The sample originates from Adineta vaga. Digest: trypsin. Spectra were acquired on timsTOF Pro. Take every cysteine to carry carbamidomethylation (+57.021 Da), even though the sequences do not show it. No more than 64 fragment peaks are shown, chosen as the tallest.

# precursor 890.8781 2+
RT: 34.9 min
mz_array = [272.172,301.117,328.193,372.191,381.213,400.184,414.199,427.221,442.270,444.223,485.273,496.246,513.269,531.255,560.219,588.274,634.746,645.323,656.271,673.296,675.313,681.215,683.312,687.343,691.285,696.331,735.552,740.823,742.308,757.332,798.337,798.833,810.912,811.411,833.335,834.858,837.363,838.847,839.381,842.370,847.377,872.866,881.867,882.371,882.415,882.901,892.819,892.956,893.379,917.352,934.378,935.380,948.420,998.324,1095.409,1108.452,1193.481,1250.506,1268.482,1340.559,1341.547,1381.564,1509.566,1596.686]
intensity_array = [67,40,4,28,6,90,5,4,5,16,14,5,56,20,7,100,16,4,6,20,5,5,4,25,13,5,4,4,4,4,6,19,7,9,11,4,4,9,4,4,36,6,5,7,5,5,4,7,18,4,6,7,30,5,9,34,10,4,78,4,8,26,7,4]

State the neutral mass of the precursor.
The m/z less the proton mass (1.00728), all multiplied by 2, is 1779.742 Da.

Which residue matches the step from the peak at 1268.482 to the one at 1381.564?
Gap 113.082: leucine or isoleucine (L/I), residue mass 113.084.

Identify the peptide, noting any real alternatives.
NADVICCTCVGSGDPR, 99%

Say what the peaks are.
272.172 y2+ | 444.223 y4+ | 531.255 y5+ | 588.274 y6+ | 687.343 y7+ | 847.377 y8+ | 948.420 y9+ | 1108.452 y10+ | 1268.482 y11+ | 634.746 y11++ | 1381.564 y12+ | 691.285 y12++ | 740.823 y13++ | 798.337 y14++ | 301.117 b3+ | 400.184 b4+ | 513.269 b5+ | 673.296 b6+ | 833.335 b7+ | 934.378 b8+ | 1193.481 b10+ | 1250.506 b11+ | 1509.566 b14+ | 496.246 b5-NH3+ | 656.271 b6-NH3+ | 917.352 b8-NH3+ | 372.191 a4+ | 485.273 a5+ | 881.867 parent-H2O++ | 882.371 parent-NH3++ | 935.380 b8+ isotope